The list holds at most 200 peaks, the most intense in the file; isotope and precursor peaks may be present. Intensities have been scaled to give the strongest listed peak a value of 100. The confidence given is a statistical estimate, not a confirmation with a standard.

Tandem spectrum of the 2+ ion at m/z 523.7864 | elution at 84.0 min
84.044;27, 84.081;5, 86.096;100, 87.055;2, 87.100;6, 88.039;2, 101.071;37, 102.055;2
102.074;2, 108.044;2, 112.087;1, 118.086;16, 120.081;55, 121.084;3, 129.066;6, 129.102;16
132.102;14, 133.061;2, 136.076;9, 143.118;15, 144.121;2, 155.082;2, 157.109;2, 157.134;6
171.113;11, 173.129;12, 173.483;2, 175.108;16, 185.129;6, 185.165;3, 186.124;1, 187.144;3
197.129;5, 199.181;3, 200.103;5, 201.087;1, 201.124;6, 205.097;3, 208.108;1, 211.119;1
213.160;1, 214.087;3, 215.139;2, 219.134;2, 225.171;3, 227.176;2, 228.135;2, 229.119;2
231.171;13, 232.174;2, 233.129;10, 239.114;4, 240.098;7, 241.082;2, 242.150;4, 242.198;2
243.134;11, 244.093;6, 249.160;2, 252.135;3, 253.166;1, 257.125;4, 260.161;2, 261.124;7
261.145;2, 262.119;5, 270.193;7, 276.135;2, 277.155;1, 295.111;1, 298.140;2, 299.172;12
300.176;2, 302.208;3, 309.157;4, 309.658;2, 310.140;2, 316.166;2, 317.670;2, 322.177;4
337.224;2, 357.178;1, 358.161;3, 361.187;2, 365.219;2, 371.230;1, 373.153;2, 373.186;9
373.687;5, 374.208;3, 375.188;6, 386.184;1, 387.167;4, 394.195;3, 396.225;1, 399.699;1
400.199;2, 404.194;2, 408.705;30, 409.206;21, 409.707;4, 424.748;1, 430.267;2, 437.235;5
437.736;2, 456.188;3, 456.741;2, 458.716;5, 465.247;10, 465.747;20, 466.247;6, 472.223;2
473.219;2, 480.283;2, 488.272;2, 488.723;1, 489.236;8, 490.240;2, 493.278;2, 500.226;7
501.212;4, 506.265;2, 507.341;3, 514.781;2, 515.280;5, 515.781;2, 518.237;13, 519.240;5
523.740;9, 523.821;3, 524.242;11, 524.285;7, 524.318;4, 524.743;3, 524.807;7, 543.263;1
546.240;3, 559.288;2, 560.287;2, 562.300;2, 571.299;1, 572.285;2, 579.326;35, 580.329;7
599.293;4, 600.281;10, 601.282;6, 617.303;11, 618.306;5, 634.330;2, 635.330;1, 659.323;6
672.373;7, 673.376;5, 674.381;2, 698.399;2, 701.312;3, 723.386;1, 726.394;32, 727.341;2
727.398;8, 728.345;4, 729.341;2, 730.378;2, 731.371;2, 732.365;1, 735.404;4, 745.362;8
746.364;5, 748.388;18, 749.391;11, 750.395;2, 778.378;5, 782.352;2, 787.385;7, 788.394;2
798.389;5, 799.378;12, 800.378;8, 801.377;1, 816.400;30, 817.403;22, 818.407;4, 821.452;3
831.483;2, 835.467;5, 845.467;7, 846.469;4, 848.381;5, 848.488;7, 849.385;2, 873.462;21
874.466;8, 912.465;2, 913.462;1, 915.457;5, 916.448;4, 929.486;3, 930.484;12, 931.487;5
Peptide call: QQFNVQALV [99%]
Calculated mass: 1045.5556 Da; Bonds covered: 7 of 8; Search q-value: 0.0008; Residues the ladder does not order: none
Labelled peaks:
84.04  imm Q-NH3
86.10  imm L/I
87.06  imm N
87.10  imm L/I 13C
101.07  a1
102.07  a1 13C
118.09  y1
120.08  imm F
121.08  imm F 13C
213.16  y2-H2O
231.17  y2
232.17  y2 13C
239.11  b2-H2O
240.10  b2-NH3
257.13  b2
302.21  y3
361.19  FNV internal
386.18  b3-H2O
387.17  b3-NH3
404.19  b3
430.27  y4
490.24  a4
500.23  b4-H2O
501.21  b4-NH3
514.78  p-H2O^2
518.24  b4
519.24  b4 13C
599.29  b5-H2O
600.28  b5-NH3
601.28  b5-NH3 13C
617.30  b5
618.31  b5 13C
728.35  b6-NH3
729.34  b6-NH3 13C
745.36  b6
746.36  b6 13C
798.39  b7-H2O
799.38  b7-NH3
800.38  b7-NH3 13C
801.38  b7-NH3 13C2
816.40  b7
817.40  b7 13C
818.41  b7 13C2
912.47  b8-NH3
913.46  b8-NH3 13C
929.49  b8
Further peaks fit a co-eluting peptide: GLQPYLDQI (2+, m/z 523.78): y1 132.10, b2 171.11, y2 260.16, b3 299.17, y3 375.19, b4 396.23, y4 488.27, b5 559.29, b6 672.37, y6 748.39, b8 915.46

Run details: Source organism: Homo sapiens. The sample: run type: fraction series; strain: SK-N-MC expressing HLA-A*02:01; material: cells; health: Ewing sarcoma; treatment: interferon gamma; dose: 100 IU/mL; time: 24 h; extract: HLA class I peptides (bb7.2 immunoprecipitation); fraction: 4. These peptides were analyzed without prior protease digestion. Spectra from Orbitrap Fusion, fragmentation method HCD.